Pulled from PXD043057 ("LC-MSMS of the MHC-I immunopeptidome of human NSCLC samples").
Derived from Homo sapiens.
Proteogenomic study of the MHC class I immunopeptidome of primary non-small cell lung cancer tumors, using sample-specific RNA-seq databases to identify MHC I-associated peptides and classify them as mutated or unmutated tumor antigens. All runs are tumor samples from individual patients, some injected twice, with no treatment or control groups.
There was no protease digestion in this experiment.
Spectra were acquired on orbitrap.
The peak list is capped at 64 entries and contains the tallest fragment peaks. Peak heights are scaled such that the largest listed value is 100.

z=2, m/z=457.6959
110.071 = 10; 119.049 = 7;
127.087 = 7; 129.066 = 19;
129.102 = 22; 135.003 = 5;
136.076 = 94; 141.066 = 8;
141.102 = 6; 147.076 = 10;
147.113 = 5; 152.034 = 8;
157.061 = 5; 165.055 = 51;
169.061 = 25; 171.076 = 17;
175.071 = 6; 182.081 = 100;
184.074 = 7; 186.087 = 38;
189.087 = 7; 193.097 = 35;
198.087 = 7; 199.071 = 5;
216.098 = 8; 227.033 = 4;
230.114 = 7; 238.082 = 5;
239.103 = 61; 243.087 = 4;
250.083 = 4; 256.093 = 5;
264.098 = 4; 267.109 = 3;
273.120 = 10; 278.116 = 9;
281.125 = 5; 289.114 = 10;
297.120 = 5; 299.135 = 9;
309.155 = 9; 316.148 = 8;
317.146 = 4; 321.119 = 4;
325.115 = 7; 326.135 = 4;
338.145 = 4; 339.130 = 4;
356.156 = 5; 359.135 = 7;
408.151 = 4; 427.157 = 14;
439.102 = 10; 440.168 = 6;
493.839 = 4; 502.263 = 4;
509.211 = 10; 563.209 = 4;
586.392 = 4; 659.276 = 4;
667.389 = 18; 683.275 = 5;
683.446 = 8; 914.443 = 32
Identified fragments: 182.08 [y1 +Y] | 239.10 [y2 +G] | 326.14 [y3 +S] | 186.09 [b2 +GQ] | 273.12 [b3 +S] | 169.06 [b2-NH3] | 256.09 [b3-NH3] | 356.16 [b4-H2O] | 147.08 [internal SS-CO] | 157.06 [internal SS-H2O] | 171.08 [internal ST-H2O] | 175.07 [internal SS] | 189.09 [internal ST] | 198.09 [internal QS-H2O] | 216.10 [internal QS] | 230.11 [internal TQ] | 299.14 [internal QST-H2O] | 317.15 [internal QST] | 136.08 [Imm-Y]
Hits:
- GQSTQSSGY (firm, 99%)
PTMs: none
Molecular formula: C36H55N11O17
Calculated mass: 913.3777 Da
Error: -0.5 ppm
Share of listed intensity explained: 50%
Backbone bonds with an ion: 5 of 8
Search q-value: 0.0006
From protein: YTH domain-containing family protein 2 (YTHDF2, Q9Y5A9)
Taxon: Homo sapiens